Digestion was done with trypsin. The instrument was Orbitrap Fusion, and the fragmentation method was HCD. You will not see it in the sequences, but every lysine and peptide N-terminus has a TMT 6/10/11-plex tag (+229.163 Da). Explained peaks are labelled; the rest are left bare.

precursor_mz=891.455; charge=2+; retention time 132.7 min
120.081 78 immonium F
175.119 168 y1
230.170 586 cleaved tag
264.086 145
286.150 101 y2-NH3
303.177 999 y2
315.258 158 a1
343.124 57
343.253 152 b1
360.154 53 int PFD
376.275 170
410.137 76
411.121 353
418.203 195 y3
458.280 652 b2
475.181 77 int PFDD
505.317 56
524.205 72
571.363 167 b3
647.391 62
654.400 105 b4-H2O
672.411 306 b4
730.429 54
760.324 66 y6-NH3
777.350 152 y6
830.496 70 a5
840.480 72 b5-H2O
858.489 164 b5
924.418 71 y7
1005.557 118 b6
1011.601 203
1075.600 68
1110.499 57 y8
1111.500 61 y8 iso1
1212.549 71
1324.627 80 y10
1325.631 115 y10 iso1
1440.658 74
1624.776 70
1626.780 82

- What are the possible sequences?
  IDITWFPFDDQR
Posterior probability: 0.99

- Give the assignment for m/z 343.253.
  Peak m/z 343.253 -> b1: the first residue (I), charge 1+.

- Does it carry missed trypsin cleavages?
  None present.